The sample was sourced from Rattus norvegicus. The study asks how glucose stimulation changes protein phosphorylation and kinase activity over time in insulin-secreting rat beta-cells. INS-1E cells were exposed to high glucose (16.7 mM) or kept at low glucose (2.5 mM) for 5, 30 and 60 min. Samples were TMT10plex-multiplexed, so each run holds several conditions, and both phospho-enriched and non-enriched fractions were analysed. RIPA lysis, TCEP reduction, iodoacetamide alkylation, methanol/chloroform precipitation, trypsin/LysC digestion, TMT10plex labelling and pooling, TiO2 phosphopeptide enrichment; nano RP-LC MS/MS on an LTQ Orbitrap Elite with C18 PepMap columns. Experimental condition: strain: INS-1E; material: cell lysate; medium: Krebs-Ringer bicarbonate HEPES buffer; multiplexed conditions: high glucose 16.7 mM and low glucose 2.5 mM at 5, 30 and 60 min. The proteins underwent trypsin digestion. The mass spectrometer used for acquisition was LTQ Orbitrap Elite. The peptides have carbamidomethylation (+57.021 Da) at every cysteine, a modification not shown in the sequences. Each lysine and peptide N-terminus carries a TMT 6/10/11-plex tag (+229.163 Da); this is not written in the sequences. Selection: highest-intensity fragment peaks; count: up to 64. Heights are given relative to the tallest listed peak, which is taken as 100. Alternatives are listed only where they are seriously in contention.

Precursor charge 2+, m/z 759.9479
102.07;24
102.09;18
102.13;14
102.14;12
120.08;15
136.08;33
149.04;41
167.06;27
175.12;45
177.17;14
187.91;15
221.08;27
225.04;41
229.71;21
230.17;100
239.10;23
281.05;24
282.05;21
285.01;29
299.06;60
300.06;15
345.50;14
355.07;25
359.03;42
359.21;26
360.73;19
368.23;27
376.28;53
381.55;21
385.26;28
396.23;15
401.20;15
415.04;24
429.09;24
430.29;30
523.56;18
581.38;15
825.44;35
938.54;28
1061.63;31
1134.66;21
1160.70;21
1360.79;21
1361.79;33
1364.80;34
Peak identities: 175.12 is y1+ | 385.26 is y3+ | 581.38 is y5+ | 1061.63 is y9+ | 1160.70 is y10+ | 359.21 is b1+ | 825.44 is b5+ | 938.54 is b6+ | 1134.66 is b8+ | 368.23 is y3-NH3+ | 430.29 is a2+ | 120.08 is F immonium | 136.08 is Y immonium
Sequence: EVYGFLPVPLR, probability 0.99
Elemental formula: C71[13C]4H116N15[15N]O17
Error: +0.2 ppm
Bond coverage: 6 of 10
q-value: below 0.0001
From protein: procollagen galactosyltransferase (Colgalt1, A6K9X0)
Protein positions: 281-291
Stretches of unproven order: Y3-F5, P7-V8, P9-L10